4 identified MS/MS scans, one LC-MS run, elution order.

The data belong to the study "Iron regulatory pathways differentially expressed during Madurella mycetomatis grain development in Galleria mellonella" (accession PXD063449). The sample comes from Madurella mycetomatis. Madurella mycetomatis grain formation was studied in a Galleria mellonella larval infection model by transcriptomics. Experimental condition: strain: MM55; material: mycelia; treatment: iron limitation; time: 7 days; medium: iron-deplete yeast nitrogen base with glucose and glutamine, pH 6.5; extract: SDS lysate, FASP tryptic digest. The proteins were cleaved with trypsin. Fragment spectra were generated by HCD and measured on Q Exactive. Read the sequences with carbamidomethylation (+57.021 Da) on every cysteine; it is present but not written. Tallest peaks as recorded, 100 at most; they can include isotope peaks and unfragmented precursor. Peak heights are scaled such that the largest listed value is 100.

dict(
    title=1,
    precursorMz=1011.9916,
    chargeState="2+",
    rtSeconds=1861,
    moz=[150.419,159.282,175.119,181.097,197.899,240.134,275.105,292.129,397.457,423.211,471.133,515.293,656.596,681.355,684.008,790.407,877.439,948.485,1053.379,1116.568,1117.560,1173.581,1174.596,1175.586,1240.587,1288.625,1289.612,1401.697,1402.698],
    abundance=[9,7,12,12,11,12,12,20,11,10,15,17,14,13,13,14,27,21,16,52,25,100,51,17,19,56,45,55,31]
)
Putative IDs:
  SSYQGVIN(+0.98)GPAASSTSPTAAR (prob. 90%)
Calculated mass: 2021.9654 Da
Matched peaks: 175.119: y1, 240.134: internal PAA, 292.129: internal YQ, 515.293: y5, 790.407: y8, 877.439: y9, 948.485: y10, 1116.568: y12, 1173.581: y13, 1288.625: y14, 1401.697: y15, 1402.698: y15 13C

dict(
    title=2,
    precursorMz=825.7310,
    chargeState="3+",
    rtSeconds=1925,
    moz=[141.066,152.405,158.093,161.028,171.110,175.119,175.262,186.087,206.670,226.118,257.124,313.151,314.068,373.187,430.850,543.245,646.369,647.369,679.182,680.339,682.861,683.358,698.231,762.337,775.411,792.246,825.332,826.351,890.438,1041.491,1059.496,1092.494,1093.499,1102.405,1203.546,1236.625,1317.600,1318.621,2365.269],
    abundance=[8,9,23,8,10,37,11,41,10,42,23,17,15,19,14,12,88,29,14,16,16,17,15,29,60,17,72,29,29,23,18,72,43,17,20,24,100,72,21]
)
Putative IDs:
  NAASAQVDKSSVPQSDDEPFQVR (prob. 90%)
Calculated mass: 2474.1674 Da
Matched peaks: 158.093: a2, 175.119: y1, 186.087: b2, 226.118: internal PQ, 257.124: b3, 313.151: internal PQS, 373.187: internal PFQ, 543.245: b6, 646.369: y5, 647.369: y5 13C, 775.411: y6, 890.438: y7, 1041.491: b11-H2O, 1059.496: b11, 1092.494: y9, 1093.499: y9 13C, 1203.546: y10-NH3, 1317.600: y11

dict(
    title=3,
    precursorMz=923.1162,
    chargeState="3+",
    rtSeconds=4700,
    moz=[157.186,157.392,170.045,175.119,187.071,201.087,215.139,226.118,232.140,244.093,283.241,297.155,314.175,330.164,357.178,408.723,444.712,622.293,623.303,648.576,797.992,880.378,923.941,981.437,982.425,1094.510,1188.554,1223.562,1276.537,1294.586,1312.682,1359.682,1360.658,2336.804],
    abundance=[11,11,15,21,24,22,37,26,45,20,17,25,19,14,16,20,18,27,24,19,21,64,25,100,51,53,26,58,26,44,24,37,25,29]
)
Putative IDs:
  ESILKVESTGEGELAELTEEFNEGR via the M+1 peak (prob. 90%)
Calculated mass: 2765.3243 Da
Matched peaks: 175.119: y1, 187.071: internal GE, 201.087: internal AE, 215.139: internal LT, 232.140: y2, 244.093: internal NE, 330.164: b3, 622.293: y5, 880.378: y7, 1094.510: y9, 1223.562: y10, 1294.586: y11

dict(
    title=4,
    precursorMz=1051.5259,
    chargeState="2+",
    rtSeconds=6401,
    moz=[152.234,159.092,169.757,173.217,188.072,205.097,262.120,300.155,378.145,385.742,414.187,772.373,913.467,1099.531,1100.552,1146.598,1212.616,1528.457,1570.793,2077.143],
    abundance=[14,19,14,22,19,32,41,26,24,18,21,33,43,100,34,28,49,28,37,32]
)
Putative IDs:
  REEVAQSIGEIIEDVATGW (prob. 90%)
Calculated mass: 2101.0328 Da
Matched peaks: 159.092: Imm-W, 205.097: y1, 262.120: y2, 300.155: internal EVA, 913.467: b8, 1099.531: b10, 1212.616: b11, 1570.793: y15-H2O